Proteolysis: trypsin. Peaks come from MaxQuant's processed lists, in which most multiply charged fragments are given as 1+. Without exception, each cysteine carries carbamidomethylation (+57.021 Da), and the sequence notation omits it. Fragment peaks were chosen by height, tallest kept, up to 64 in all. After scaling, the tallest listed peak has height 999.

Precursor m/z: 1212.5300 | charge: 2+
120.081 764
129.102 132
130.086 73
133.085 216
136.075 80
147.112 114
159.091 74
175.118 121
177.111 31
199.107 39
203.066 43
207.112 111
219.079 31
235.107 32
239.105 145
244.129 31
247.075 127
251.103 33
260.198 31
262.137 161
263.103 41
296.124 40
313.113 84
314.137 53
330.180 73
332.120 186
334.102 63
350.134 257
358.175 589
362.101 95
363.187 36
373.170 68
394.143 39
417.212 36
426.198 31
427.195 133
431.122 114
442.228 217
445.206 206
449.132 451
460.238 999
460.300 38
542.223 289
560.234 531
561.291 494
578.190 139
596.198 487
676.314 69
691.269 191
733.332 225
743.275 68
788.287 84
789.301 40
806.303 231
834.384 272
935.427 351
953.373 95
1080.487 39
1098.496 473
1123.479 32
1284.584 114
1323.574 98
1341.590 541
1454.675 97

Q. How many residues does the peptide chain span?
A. It has 21 residues.

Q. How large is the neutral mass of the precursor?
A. In daltons, 2423.045, from (m/z − 1.00728) × 2.

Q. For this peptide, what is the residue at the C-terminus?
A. K, that is, lysine.

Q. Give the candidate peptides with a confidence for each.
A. QVFSDMDFLGWYTTGDTPTDK [90%]

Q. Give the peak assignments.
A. imm. F 120.08 | y1-H2O 129.10 | y1-NH3 130.09 | imm. Y 136.08 | y1 147.11 | imm. W 159.09 | internal TP 199.11 | internal SD 203.07 | internal FS-CO 207.11 | internal DM-CO 219.08 | internal FS 235.11 | y2-H2O 244.13 | internal DM 247.08 | y2 262.14 | internal DF 263.10 | internal FSD-H2O 332.12 | internal FSD 350.13 | b3-NH3 358.18 | internal DMD 362.10 | y3 363.19 | internal MDF 394.14 | y4-H2O 442.23 | b4-NH3 445.21 | internal SDMD 449.13 | y4 460.24 | b5-NH3 560.23 | y5 561.29 | y6 676.31 | b6-NH3 691.27 | y7 733.33 | b7-NH3 806.30 | y8 834.38 | y9 935.43 | b8-NH3 953.37 | y10-H2O 1080.49 | y10 1098.50 | b10-NH3 1123.48 | y11 1284.58 | y12-H2O 1323.57 | y12 1341.59 | y13 1454.68